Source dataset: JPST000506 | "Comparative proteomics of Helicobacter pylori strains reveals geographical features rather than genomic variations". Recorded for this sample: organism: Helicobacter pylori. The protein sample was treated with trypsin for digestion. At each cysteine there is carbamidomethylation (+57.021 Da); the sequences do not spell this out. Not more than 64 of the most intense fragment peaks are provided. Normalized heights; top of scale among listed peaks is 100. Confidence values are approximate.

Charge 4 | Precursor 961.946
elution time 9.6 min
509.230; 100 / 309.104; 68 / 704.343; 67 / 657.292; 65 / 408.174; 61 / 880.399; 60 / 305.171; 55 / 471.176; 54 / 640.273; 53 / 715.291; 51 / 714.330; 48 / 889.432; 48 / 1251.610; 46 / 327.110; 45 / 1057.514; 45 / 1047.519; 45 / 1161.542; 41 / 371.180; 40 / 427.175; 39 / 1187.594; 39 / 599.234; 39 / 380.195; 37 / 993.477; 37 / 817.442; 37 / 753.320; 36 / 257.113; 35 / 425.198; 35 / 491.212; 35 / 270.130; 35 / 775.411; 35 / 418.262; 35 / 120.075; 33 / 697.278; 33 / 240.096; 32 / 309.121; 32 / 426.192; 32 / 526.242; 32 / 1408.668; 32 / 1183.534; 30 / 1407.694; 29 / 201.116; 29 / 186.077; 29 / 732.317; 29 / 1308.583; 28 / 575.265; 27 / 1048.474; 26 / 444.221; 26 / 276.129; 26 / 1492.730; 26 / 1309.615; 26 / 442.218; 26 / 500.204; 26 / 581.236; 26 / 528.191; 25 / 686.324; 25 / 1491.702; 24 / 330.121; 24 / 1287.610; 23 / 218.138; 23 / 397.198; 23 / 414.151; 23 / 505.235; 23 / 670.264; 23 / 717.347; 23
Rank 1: (pyro)-QASITM(ox)GPSGNSGAAAAFLDAALAQHVFNSANAGNDLSAK (confidence 0.60)
Neutral mass: 3843.755 Da
Matched peaks:
509.230; 100 "?" / 309.104; 68 "?" / 704.343; 67 "y14^2" / 657.292; 65 "?" / 408.174; 61 "?" / 880.399; 60 "?" / 305.171; 55 "?" / 471.176; 54 "?" / 640.273; 53 "?" / 715.291; 51 "?" / 714.330; 48 "?" / 889.432; 48 "y9" / 1251.610; 46 "?" / 327.110; 45 "?" / 1057.514; 45 "y21^2" / 1047.519; 45 "y11" / 1161.542; 41 "y12" / 371.180; 40 "?" / 427.175; 39 "?" / 1187.594; 39 "y23^2" / 599.234; 39 "?" / 380.195; 37 "?" / 993.477; 37 "?" / 817.442; 37 "?" / 753.320; 36 "?" / 257.113; 35 "?" / 425.198; 35 "?" / 491.212; 35 "?" / 270.130; 35 "?" / 775.411; 35 "?" / 418.262; 35 "y4" / 120.075; 33 "?" / 697.278; 33 "?" / 240.096; 32 "?" / 309.121; 32 "?" / 426.192; 32 "?" / 526.242; 32 "?" / 1408.668; 32 "?" / 1183.534; 30 "?" / 1407.694; 29 "y14" / 201.116; 29 "?" / 186.077; 29 "?" / 732.317; 29 "?" / 1308.583; 28 "?" / 575.265; 27 "?" / 1048.474; 26 "?" / 444.221; 26 "?" / 276.129; 26 "?" / 1492.730; 26 "?" / 1309.615; 26 "?" / 442.218; 26 "?" / 500.204; 26 "?" / 581.236; 26 "?" / 528.191; 25 "?" / 686.324; 25 "?" / 1491.702; 24 "?" / 330.121; 24 "?" / 1287.610; 23 "?" / 218.138; 23 "?" / 397.198; 23 "?" / 414.151; 23 "?" / 505.235; 23 "?" / 670.264; 23 "?" / 717.347; 23 "?"